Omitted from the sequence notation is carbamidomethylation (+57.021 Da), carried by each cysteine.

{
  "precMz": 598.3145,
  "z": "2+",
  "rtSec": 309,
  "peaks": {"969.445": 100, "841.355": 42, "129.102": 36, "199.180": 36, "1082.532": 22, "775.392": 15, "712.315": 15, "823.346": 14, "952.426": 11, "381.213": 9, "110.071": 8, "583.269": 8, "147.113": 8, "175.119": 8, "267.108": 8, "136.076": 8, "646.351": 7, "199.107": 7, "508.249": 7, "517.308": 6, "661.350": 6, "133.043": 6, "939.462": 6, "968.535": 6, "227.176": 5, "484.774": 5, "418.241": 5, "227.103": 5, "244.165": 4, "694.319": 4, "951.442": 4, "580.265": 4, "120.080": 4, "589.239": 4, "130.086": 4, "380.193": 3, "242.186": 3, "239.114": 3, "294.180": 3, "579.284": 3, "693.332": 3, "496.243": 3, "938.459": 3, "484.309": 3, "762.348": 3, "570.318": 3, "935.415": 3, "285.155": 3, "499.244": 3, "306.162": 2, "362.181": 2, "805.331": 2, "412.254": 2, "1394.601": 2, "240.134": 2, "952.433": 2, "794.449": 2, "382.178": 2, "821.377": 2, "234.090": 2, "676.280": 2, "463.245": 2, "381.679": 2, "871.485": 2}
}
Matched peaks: y_1 at 147.113, y_2 at 294.180, y_3 at 381.213, y_4 at 496.243, y_5 at 583.269, y_6 at 712.315, y_7 at 841.355, y_8 at 969.445, y_9 at 1082.532, b_2 at 227.176, b_4 at 484.309, y_1-H2O at 129.102, y_1-NH3 at 130.086, y_7-H2O at 823.346, y_8-H2O at 951.442, y_8-NH3 at 952.426, a_2 at 199.180, internal IK at 242.186, imm. F at 120.080
Candidate: IIKEESDSFK (99%)
Modifications: none
Elemental formula: C53H86N12O19
Calculated monoisotopic mass: 1194.6132 Da
Precursor mass error: +1.0 ppm
Explained intensity: 64%
Backbone bonds with an ion: 9 of 9
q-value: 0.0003

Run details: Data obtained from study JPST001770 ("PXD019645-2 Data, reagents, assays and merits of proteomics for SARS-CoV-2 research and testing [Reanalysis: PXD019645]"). Cell line proteomes, deep-scale with peptide fractionation; LC-MS/MS on an Orbitrap Fusion Lumos; reanalysed with MaxQuant. The protease here was trypsin. The instrument was Orbitrap Fusion Lumos.